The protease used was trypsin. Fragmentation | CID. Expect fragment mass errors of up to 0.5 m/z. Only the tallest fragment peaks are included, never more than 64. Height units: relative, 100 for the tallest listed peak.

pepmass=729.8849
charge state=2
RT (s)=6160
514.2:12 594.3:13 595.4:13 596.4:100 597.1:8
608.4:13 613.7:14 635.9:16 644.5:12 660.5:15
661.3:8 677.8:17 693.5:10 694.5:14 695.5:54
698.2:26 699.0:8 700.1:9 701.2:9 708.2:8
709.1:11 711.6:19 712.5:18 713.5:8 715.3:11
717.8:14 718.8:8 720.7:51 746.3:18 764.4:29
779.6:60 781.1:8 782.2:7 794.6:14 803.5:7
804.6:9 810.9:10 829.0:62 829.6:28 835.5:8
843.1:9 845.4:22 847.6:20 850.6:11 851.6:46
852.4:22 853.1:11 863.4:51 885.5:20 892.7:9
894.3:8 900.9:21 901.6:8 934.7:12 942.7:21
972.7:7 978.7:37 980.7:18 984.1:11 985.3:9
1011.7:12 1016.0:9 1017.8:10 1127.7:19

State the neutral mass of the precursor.
Neutral mass = 2 × (m/z − 1.00728) = 1457.755 Da.

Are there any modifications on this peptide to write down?
Affirmative: a heavy SILAC label on R13.

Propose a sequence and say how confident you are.
  TMVFEGVVPNISR[Label:13C(6)15N(4)] (very high, 99%)

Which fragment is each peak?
{"596.4": "y5", "608.4": "b5", "695.5": "y6", "720.7": "precursor-H2O++", "764.4": "b7", "794.6": "y7", "851.6": "y8", "863.4": "b8", "980.7": "y9", "1127.7": "y10"}

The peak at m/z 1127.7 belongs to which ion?
Assignment for m/z 1127.7: y10, i.e. the last 10 residues (FEGVVPNISR), charge 1+.

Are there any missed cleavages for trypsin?
Zero.